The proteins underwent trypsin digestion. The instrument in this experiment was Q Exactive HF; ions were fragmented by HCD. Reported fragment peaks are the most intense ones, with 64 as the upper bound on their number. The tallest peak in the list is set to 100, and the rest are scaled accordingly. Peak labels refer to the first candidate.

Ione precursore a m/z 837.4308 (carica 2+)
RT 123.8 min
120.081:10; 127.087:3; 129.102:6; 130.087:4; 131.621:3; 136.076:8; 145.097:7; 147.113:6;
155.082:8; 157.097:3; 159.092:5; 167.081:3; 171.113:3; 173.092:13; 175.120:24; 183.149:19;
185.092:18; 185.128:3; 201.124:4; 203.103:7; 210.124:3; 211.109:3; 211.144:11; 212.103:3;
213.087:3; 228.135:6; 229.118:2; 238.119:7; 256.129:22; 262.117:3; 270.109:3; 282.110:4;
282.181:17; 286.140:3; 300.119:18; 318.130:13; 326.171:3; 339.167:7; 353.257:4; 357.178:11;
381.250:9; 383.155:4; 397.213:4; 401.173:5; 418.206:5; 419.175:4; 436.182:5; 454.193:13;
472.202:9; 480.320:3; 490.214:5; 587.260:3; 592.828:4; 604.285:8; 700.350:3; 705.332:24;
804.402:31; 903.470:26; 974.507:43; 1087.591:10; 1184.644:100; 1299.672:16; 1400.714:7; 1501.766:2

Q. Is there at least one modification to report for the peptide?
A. None.

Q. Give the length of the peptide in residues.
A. Residues: 15.

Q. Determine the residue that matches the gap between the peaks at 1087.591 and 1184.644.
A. A difference of 97.053 is observed; it matches proline (P), residue mass 97.053.

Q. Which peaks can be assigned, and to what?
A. 175.120 (y1); 418.206 (y3); 604.285 (y4); 705.332 (y5); 804.402 (y6); 903.470 (y7); 974.507 (y8); 1087.591 (y9); 1184.644 (y10); 592.828 (y10++); 1299.672 (y11); 1400.714 (y12); 1501.766 (y13); 173.092 (b2); 490.214 (b5); 700.350 (b7); 155.082 (b2-H2O); 256.129 (b3-H2O); 357.178 (b4-H2O); 472.202 (b5-H2O); 145.097 (a2); 171.113 (int AV); 183.149 (int PI-CO); 185.092 (int DP-CO); 185.128 (int IA); 201.124 (int VT); 203.103 (int TT); 211.144 (int PI); 213.087 (int DP); 282.181 (int PIA); 300.119 (int TTD-H2O); 318.130 (int TTD); 326.171 (int DPI); 381.250 (int PIAV); 419.175 (int TTTD); 480.320 (int PIAVV); 159.092 (Imm-W)

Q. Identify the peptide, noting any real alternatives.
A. ATTTDPIAVVTWQDR 0.99

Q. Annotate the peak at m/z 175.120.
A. m/z 175.120 corresponds to y1, i.e. the last residue (R), charge 1+.

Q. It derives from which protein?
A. Nicotinic receptor-associated protein 1 (gem-4, Q22422, Caenorhabditis elegans), residues 51 to 65.